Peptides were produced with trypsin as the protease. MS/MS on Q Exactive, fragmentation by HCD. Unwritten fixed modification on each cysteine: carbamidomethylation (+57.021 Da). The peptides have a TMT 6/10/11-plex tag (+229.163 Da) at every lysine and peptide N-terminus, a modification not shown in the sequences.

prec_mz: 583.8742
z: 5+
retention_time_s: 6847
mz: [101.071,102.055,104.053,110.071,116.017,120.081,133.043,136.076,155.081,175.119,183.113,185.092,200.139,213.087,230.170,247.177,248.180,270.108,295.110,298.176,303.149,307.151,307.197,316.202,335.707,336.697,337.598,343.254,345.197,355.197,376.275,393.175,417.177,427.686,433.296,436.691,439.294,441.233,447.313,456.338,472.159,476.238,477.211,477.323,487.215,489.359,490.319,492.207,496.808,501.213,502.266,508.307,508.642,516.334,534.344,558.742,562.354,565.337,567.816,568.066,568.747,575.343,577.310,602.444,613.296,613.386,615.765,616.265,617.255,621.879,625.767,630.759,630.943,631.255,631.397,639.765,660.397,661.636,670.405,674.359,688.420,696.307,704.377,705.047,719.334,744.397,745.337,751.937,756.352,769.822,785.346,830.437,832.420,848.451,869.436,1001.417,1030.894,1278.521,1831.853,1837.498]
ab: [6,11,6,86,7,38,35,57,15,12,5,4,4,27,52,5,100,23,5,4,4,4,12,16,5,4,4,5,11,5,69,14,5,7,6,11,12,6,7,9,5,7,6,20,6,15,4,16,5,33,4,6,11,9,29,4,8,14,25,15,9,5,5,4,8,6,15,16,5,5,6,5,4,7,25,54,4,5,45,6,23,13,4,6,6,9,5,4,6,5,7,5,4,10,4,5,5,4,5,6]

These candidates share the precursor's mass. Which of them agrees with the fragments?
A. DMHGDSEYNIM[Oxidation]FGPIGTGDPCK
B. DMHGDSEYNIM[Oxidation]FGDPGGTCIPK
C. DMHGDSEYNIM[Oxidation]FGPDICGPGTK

DMHGDSEYNIM[Oxidation]FGPDICGPGTK, option C. Matching b and y ions: 14 for A, 14 for B and 20 for C.

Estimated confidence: 99%
Peak annotations:
y1 +K	376.275
y2 +T	477.323
y3 +G	534.344
y4 +P	631.397
y4++	316.202
y5 +G	688.420
y6 +C	848.451
b1 +D	345.197
b2 +M	476.238
b3 +H	613.296
b3++	307.151
b5 +GD	785.346
b5++	393.175
b6++ +S	436.691
b7 +E	1001.417
b7++	501.213
b9 +YN	1278.521
b9++	639.765
b10++ +I	696.307
b11++ +M[Oxidation]	769.822
y3-H2O	516.334
y4-H2O	613.386
y4-H2O++	307.197
y5-H2O	670.405
y5-H2O++	335.707
y6-H2O	830.437
b6-H2O++	427.686
b7-H2O++	492.207
b9-H2O++	630.759
b9-NH3++	631.255
internal GP	155.081
internal PD-CO	185.092
internal PD	213.087
internal GPD	270.108
internal M[Oxidation]F	295.110
internal FGPD	417.177
imm. E	102.055
imm. M	104.053
imm. H	110.071
imm. F	120.081
imm. C(cam)	133.043
imm. Y	136.076
intact tag	230.170